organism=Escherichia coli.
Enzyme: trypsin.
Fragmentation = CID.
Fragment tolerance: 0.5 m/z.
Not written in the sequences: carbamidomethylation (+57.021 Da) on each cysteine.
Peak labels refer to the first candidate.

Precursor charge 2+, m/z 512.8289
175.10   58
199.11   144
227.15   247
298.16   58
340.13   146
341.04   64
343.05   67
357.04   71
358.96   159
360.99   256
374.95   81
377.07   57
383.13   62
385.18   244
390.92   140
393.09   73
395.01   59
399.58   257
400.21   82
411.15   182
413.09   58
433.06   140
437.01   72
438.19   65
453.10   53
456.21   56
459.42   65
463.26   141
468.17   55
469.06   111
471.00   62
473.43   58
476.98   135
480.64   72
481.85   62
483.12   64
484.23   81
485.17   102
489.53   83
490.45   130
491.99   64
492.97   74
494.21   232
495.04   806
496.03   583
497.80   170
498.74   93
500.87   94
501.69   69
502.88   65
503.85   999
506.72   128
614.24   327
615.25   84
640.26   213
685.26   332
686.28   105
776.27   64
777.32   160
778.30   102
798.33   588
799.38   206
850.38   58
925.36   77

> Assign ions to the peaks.
| m/z | ion |
|---|---|
| 503.85 | parent-18^2 |
| 798.33 | y7 |
| 685.26 | y6 |
| 614.24 | y5 |
| 399.58 | y7^2 |
| 227.15 | b2 |
| 385.18 | y3 |
| 494.21 | b5-18 |
| 640.26 | b6 |
| 799.38 | y7 13C |
| 411.15 | b4 |
| 340.13 | b3 |
| 199.11 | a2 |
| 686.28 | y6 13C |
| 615.25 | y5 13C |
| 484.23 | a5 |
| 393.09 | b4-18 |
| 343.05 | y6^2 |
| 175.10 | y1 |
| 850.38 | b8 |
| 456.21 | y8^2 |

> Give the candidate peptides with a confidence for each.
LLLATQPLR, 98%